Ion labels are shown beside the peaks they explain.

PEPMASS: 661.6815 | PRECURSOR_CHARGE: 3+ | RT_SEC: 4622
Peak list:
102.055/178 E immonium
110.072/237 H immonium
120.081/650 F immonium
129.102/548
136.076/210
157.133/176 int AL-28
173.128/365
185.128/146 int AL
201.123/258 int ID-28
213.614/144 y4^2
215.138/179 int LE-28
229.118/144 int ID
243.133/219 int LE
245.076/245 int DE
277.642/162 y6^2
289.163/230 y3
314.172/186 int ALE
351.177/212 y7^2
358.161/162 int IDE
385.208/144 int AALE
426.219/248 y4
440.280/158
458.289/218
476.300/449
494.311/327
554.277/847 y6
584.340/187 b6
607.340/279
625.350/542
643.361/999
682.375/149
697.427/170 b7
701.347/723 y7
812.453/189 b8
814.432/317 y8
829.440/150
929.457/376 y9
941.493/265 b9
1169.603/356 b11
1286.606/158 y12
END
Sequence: KAALEAIDELDLFGAHGGR
Confidence: 99%
Other possibilities: none
PTMs: none
Chemical formula: C87H139N25O28
Share of listed intensity explained: 63%
Protein's organism: Homo sapiens
Measured neutral mass: 1982.023 Da

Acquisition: The biological source of the sample is Homo sapiens. Sample details: material: liver tissue; method: LC-MS/MS, Q Exactive HF. The method of fragmentation was HCD.